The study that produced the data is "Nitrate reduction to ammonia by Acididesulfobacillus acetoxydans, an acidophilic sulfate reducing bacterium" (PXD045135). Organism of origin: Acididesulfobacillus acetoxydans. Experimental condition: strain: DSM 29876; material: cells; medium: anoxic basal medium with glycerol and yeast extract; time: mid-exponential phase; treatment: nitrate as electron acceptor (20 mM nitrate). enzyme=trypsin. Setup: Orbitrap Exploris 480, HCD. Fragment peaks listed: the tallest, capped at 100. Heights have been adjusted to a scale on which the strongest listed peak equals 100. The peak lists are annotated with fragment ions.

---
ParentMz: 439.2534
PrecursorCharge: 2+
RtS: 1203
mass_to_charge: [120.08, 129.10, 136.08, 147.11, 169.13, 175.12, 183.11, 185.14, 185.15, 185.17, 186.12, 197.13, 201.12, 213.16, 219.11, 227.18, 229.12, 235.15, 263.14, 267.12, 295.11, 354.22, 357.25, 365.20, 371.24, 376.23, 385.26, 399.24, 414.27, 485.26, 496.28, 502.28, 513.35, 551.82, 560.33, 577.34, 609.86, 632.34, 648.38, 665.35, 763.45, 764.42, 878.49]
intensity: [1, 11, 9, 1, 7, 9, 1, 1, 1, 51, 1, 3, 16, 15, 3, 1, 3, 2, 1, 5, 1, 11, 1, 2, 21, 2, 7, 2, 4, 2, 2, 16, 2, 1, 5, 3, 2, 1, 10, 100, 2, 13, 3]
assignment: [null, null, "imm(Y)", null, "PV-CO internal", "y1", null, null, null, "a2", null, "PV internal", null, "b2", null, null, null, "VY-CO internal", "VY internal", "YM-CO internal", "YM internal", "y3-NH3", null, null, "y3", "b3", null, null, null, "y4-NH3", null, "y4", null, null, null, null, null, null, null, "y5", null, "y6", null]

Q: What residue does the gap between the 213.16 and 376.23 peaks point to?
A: The spacing comes out at 163.07. That corresponds to tyrosine (Y), residue mass 163.06.

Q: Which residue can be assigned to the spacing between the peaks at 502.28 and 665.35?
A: Gap 163.07: tyrosine (Y), residue mass 163.06.

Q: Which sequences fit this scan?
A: LVYMPVR - almost certain